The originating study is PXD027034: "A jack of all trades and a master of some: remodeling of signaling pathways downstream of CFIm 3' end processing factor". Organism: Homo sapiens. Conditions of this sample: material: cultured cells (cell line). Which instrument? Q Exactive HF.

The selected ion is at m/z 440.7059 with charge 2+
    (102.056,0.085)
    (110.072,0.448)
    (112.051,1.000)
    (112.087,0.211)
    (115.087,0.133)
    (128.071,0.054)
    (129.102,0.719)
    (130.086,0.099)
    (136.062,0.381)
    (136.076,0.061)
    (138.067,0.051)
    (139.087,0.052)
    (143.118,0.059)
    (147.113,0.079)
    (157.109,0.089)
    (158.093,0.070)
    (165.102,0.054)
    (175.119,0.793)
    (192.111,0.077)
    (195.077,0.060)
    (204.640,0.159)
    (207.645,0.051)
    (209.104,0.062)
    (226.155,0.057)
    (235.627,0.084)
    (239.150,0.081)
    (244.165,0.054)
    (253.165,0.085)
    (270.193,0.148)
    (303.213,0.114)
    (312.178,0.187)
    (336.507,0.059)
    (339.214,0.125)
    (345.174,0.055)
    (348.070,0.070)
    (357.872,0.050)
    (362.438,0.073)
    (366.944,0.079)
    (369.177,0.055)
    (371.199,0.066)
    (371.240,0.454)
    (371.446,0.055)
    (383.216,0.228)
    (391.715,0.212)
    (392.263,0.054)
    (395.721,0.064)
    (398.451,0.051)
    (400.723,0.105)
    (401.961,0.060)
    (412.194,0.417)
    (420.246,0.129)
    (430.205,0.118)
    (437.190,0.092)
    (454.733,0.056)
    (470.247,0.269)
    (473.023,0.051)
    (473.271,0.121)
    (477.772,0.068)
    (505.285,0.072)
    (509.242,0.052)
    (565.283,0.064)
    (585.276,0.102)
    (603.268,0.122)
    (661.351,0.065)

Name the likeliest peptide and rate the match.
  RAS[+79.9663]DPVR [confident]

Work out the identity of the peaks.
112.087 → R-NH3 immonium
157.109 → y1-H2O
158.093 → y1-NH3
175.119 → y1
371.240 → y3
391.715 → prec-H3PO4²⁺
412.194 → b4-H3PO4
509.242 → b5-H3PO4

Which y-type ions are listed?
y1 and y3.

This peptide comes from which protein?
Zinc finger protein GLI2 (GLI2, P10070), residues 968 to 974 (other genes whose proteins hold it: 1).

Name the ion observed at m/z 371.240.
The m/z 371.240 peak is y3, meaning the last 3 residues (PVR), charge 1+.